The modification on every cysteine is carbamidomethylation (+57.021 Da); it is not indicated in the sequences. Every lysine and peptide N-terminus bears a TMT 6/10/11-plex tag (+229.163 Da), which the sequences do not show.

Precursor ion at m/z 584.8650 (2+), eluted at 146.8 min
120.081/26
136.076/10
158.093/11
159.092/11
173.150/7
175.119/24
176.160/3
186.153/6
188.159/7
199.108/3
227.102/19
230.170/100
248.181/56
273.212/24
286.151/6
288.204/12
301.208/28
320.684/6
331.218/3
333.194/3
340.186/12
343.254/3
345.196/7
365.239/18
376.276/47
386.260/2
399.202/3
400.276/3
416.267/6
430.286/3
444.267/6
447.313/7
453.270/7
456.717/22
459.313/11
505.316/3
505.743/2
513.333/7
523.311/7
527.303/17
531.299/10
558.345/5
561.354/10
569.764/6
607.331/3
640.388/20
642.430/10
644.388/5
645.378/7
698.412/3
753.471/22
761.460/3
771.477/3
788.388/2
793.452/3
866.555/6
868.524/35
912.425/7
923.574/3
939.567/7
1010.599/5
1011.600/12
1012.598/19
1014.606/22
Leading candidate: APELLLGAR [99%]
PTMs: only the fixed ones; Chemical formula: C50[13C]4H94N13[15N]O14; Matched intensity: 42%; Bonds covered: 8 of 8; Order taken from the database: none
Peak labels: {"175.119": "y1", "642.430": "y6", "771.477": "y7", "868.524": "y8", "301.208": "b1", "527.303": "b3", "640.388": "b4", "753.471": "b5", "866.555": "b6", "923.574": "b7", "158.093": "y1-NH3", "286.151": "y3-NH3", "273.212": "a1", "340.186": "int PEL", "453.270": "int PELL", "230.170": "cleaved tag"}

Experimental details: The analysed material came from Homo sapiens. The sample: material: lung tissue; clinical group: never-smoker lung adenocarcinoma without EGFR or ALK alteration; extract: tryptic peptides, high-pH reversed-phase fraction, global proteome; fraction: 10. Digest: trypsin. Note that the data were acquired on Q Exactive with HCD fragmentation.